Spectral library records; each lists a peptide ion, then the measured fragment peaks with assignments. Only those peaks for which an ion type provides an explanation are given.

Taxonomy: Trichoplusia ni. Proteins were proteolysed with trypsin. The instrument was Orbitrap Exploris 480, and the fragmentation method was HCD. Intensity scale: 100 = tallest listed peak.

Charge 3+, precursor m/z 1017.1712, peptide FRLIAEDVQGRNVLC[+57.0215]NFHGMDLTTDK
120.081 13 [immonium F] | 129.102 12 [y1-H2O]
130.086 9 [y1-NH3] | 147.113 17 [y1]
262.140 22 [y2] | 287.150 29 [b2-NH3]
304.177 12 [b2] | 363.187 32 [y3]
464.234 32 [y4] | 577.319 40 [y5]
643.351 11 [b11 2+] | 692.346 15 [y6]
730.425 11 [b6] | 749.911 10 [b13 2+]
806.450 10 [b14 2+] | 806.952 14 [b14 2+ isotope]
845.450 54 [b7] | 880.406 31 [y8]
943.491 14 [b16 2+] | 943.989 24 [b16 2+ isotope]
1011.168 17 [precursor-H2O 3+] | 1011.499 75 [precursor-NH3 3+]
1085.552 34 [b18 2+] | 1086.053 54 [b18 2+ isotope]
1103.028 17 [y19 2+] | 1103.529 29 [y19 2+ isotope]
1114.060 8 [b19 2+] | 1179.590 9 [b20 2+]
1180.082 19 [b20 2+ isotope] | 1237.096 41 [b21 2+]
1237.597 100 [b21 2+ isotope] | 1335.657 10 [b23-NH3 2+]
1373.676 11 [y24 2+]
Probability: 99%

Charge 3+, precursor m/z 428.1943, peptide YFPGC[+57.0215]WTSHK
120.081 43 [immonium F] | 127.087 7 [internal PG-CO]
129.102 12 [y1-H2O] | 130.086 7 [y1-NH3]
136.076 100 [immonium Y] | 147.113 12 [y1]
155.082 9 [internal PG] | 159.091 3 [immonium W]
225.098 6 [internal SH] | 266.162 4 [y2-H2O]
283.144 43 [a2] | 284.173 7 [y2]
315.112 8 [internal PGC[+57.0215]] | 353.194 3 [y3-H2O]
371.204 9 [y3] | 472.250 6 [y4]
477.715 4 [y8-H2O 2+] | 486.721 22 [y8 2+]
658.333 7 [y5] | 818.360 9 [y6]
857.373 4 [y7-H2O] | 875.383 27 [y7]
Probability: 99%